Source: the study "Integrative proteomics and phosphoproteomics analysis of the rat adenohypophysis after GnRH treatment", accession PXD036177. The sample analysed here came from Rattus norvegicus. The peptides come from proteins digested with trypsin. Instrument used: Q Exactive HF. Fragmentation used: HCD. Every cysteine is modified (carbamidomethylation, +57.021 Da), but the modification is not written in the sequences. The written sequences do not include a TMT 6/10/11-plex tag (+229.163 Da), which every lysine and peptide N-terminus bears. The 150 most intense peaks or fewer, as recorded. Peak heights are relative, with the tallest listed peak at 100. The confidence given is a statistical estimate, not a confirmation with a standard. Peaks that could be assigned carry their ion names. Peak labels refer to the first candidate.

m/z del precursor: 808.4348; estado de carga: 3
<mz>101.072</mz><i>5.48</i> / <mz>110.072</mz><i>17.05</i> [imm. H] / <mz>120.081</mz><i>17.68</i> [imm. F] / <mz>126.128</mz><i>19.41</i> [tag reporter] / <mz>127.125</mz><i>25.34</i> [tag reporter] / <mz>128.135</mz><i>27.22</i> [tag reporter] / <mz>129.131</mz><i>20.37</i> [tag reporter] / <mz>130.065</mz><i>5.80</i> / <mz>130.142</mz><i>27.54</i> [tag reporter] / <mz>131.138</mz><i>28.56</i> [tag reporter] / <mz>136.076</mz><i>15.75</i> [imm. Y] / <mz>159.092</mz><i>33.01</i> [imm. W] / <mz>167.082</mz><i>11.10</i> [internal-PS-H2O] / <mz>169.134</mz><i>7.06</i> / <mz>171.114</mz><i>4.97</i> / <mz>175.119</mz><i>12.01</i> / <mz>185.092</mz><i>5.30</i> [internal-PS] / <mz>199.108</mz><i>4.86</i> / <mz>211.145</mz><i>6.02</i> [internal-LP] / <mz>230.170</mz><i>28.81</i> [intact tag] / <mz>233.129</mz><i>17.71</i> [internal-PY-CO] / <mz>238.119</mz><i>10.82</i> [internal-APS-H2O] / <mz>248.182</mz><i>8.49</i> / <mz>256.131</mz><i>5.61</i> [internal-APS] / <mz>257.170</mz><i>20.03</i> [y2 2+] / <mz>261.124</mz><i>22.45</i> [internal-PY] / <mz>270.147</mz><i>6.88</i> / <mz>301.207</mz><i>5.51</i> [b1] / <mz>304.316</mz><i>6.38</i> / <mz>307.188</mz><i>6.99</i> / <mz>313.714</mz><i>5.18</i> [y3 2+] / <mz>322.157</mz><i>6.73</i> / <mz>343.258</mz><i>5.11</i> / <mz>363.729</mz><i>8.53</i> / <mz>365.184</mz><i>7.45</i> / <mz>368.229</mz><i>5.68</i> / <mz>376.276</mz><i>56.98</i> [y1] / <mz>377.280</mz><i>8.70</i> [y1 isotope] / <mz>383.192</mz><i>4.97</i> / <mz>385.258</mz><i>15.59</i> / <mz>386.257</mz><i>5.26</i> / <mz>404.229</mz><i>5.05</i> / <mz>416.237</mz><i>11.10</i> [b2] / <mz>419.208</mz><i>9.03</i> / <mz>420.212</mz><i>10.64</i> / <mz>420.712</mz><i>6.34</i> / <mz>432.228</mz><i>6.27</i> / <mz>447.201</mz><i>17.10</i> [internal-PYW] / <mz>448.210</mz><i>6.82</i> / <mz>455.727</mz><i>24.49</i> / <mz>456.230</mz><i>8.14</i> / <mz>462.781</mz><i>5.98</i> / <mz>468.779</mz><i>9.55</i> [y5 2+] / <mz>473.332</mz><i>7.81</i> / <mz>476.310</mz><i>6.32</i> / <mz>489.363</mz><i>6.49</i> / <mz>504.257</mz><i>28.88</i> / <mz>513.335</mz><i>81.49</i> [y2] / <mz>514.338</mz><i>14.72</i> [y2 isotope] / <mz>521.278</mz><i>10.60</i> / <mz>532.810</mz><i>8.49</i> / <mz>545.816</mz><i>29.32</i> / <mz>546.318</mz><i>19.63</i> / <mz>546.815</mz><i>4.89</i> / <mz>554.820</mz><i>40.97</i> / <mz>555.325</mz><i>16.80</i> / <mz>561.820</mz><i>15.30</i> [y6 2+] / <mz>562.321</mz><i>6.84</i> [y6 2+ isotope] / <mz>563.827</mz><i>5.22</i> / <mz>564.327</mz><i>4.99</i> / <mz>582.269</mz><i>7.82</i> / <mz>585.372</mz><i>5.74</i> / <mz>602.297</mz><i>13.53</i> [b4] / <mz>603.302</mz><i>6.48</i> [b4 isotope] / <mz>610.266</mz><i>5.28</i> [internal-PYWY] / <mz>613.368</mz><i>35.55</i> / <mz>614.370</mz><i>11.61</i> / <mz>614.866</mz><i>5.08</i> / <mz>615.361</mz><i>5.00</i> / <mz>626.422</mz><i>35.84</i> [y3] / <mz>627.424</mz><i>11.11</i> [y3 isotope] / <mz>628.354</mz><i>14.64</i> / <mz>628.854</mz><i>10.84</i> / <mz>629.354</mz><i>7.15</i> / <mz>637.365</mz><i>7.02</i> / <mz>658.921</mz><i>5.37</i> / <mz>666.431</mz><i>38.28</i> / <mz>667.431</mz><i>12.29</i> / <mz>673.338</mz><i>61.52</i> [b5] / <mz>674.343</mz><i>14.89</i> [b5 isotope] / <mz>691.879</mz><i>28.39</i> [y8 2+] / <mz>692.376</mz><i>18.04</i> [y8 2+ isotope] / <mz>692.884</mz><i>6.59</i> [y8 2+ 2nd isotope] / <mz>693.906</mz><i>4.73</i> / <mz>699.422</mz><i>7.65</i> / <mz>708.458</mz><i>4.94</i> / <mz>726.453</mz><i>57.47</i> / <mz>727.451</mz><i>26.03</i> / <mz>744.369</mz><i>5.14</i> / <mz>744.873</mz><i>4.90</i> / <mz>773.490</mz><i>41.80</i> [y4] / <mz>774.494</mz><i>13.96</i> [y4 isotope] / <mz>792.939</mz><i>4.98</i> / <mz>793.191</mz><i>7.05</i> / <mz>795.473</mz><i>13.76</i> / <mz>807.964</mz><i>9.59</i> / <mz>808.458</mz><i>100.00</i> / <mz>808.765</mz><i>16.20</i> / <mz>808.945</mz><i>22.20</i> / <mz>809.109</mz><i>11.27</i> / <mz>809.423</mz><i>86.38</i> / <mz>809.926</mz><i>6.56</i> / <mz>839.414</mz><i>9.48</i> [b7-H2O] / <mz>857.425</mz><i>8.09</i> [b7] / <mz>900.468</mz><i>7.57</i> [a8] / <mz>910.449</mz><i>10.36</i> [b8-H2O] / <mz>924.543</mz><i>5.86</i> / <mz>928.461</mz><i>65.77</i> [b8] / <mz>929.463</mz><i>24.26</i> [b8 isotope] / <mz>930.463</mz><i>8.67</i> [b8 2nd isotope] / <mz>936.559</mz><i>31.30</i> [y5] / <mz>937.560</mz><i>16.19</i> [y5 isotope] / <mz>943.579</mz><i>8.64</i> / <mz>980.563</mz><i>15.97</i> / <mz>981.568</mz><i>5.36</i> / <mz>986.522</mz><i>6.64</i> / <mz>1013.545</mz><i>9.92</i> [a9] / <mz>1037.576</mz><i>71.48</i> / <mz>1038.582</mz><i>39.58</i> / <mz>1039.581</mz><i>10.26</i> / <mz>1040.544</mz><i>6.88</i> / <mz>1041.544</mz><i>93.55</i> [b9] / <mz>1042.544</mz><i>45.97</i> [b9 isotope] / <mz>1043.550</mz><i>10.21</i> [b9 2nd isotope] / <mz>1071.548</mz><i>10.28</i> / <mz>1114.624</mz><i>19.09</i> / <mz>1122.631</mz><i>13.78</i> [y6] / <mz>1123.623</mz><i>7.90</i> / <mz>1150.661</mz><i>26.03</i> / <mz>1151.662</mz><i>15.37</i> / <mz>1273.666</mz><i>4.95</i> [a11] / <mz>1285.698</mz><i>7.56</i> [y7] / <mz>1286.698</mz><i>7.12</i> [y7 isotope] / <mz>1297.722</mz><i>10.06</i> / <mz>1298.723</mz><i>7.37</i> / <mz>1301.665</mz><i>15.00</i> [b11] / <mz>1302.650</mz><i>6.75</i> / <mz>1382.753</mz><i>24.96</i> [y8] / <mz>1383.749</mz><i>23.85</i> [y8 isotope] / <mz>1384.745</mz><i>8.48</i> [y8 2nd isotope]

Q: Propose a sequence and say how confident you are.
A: ADGEAPSALPYWYFLHK
Match probability: 99%
Not ruled out: -
Probably mixed in: VFHLPTTTFIGGQEPALPLR, 3+, precursor 808.46. Ions: y1 175.119 | y3 385.258 | b2 476.310 | b3 613.368 | y6 666.431 | b4 726.453 | y7 795.473 | y10 1037.576 | y11 1150.661